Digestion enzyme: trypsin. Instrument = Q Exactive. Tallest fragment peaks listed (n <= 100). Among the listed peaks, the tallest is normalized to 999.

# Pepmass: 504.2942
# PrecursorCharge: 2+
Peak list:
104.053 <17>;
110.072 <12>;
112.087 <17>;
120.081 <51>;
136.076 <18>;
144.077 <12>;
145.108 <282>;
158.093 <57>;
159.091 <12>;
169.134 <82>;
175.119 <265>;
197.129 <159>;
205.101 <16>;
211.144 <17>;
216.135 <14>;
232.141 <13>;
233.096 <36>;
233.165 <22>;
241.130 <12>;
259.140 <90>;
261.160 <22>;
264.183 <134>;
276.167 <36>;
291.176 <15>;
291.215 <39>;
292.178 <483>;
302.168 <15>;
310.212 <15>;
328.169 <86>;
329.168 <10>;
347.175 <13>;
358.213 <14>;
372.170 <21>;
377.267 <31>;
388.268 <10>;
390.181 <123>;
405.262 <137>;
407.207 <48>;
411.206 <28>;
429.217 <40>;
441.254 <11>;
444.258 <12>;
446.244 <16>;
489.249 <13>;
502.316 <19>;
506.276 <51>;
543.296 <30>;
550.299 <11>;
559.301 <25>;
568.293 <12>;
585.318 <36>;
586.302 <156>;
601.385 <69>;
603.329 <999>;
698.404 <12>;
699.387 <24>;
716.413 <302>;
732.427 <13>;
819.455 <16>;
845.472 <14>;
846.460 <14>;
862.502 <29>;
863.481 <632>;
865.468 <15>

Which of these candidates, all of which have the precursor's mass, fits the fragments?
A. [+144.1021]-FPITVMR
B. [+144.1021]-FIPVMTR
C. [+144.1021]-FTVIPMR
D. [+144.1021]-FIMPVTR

[+144.1021]-FIPVMTR, candidate B. b and y ions matched in the spectrum: 5 for A, 12 for B, 3 for C and 8 for D.

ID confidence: 99%
Fragment assignments: 104.053 = Imm-M | 112.087 = Imm-R-NH3 | 120.081 = Imm-F | 145.108 = intact tag | 158.093 = y1-NH3 | 169.134 = internal-PV-CO | 175.119 = y1 | 197.129 = internal-PV | 205.101 = internal-MT-CO | 211.144 = internal-IP | 233.096 = internal-MT | 259.140 = y2-NH3 | 264.183 = a1 | 276.167 = y2 | 292.178 = b1 | 302.168 = y5²⁺ | 310.212 = internal-IPV | 328.169 = internal-PVM | 377.267 = a2 | 390.181 = y3-NH3 | 405.262 = b2 | 407.207 = y3 | 429.217 = internal-PVMT | 441.254 = internal-IPVM | 489.249 = y4-NH3 | 502.316 = b3 | 506.276 = y4 | 585.318 = y5-H2O | 586.302 = y5-NH3 | 601.385 = b4 | 603.329 = y5 | 698.404 = y6-H2O | 699.387 = y6-NH3 | 716.413 = y6 | 732.427 = b5